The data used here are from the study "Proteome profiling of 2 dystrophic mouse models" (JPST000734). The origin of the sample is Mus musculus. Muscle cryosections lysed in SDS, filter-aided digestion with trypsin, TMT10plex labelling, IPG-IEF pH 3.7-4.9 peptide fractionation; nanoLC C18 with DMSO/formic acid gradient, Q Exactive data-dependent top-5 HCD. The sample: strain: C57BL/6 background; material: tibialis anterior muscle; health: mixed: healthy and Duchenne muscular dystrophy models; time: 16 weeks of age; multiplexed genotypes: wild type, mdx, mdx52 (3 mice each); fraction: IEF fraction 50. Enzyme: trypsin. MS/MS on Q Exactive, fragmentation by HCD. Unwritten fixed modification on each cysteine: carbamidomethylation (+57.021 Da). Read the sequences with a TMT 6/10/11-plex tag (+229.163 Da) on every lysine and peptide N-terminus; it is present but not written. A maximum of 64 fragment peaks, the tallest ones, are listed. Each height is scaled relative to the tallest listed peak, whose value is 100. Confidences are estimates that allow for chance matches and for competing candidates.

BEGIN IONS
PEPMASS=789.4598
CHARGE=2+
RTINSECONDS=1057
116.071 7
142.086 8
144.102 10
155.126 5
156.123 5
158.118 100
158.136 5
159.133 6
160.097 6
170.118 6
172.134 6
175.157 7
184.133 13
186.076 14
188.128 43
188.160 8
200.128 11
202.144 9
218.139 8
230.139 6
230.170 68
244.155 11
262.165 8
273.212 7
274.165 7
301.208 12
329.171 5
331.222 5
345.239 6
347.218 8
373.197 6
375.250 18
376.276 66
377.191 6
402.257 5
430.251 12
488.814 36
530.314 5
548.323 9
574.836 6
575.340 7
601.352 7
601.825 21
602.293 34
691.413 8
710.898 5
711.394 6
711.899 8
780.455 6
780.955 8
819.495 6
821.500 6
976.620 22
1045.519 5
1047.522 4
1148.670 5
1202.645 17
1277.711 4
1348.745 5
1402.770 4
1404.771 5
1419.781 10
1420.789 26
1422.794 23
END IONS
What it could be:
1. AEGDAKGDK (probable)
Molecular formula: C59[13C]12H119N14[15N]3O22 | Matched intensity: 43% | Backbone bonds with an ion: 5 of 8 | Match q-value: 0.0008 | Source protein: Non-histone chromosomal protein HMG-17 (Hmgn2, P09602) | Location: 6-14 | Precursor neutral mass: 1576.905 Da
Assigned peaks: 230.170 whole tag | 273.212 a1 | 301.208 b1 | 376.276 y1 | 402.257 a2 | 430.251 b2 | 488.814 y5^2+ | 530.314 y3-H2O | 548.323 y3 | 574.836 y7^2+ | 575.340 y7^2+ M+1 | 601.352 int(GDAK) | 601.825 b8^2+ | 602.293 b4 | 780.455 parent-H2O^2+ | 780.955 parent-H2O^2+ M+1 | 976.620 y5 | 1148.670 y7 | 1202.645 b8 | 1277.711 y8